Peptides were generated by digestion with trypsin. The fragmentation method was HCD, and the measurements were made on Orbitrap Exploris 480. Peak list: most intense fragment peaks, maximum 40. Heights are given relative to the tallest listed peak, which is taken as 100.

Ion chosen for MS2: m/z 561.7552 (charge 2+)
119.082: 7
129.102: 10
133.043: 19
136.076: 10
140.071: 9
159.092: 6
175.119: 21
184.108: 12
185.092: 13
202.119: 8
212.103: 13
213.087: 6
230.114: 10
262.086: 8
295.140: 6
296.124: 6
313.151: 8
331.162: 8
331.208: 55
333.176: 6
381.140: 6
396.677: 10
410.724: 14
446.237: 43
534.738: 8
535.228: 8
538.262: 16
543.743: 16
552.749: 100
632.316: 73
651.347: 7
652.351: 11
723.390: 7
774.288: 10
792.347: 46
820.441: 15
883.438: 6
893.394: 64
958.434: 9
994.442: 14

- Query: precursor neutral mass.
  It is 1121.496 Da, since (m/z − 1.00728) × 2 gives that value.

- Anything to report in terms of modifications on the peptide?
  Yes. What should be reported: carbamidomethylation on C4.

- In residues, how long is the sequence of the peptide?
  The peptide is 9 residues long.

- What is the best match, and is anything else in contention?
  1. QTTC[+57.0215]WDGVR, firm

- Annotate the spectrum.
  552.749 = precursor-18^2 | 632.316 = y5 | 893.394 = y7 | 331.208 = y3 | 792.347 = y6 | 446.237 = y4 | 175.119 = y1 | 133.043 = C(cam) immonium | 994.442 = y8 | 212.103 = b2-18 | 774.288 = b6-18 | 230.114 = b2 | 396.677 = y6^2 | 202.119 = a2 | 313.151 = b3-18 | 262.086 = TC[+57.0215] internal | 331.162 = b3 | 213.087 = b2-17 | 159.092 = W immonium